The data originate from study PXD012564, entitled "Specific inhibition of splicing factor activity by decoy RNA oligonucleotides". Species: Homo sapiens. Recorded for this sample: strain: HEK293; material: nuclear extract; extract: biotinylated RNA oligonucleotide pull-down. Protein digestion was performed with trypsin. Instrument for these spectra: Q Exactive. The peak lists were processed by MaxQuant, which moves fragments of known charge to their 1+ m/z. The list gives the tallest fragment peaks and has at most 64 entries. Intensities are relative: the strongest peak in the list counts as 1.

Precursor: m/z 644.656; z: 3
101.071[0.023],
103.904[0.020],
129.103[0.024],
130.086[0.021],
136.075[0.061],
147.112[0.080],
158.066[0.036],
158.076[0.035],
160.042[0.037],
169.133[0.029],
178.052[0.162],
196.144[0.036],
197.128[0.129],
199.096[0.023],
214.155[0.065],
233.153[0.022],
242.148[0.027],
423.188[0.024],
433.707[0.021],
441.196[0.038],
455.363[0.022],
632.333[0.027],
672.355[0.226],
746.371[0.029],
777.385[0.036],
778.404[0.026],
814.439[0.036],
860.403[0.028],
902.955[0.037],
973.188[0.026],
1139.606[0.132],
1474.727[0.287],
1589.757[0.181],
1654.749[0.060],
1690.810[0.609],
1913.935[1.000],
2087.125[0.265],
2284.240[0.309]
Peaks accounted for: 101.071 a1; 129.103 y1-H2O; 130.086 y1-NH3; 147.112 y1; 214.155 a2; 242.148 b2; 441.196 b4-NH3; 672.355 y12²⁺; 1139.606 y10; 1474.727 y13; 1589.757 y14; 1654.749 b15-H2O; 1690.810 y15
What it could be:
1. QLTDMGFPREPAEEALK: 90%
Elemental formula: C84H134N22O28S
Explained intensity: 42%
Backbone bonds with an ion: 6 of 16
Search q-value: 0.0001
Taxon: Homo sapiens
Measured neutral mass: 1930.946 Da
Order not shown by the fragments: Q1-L2, G6-F7, P8-L16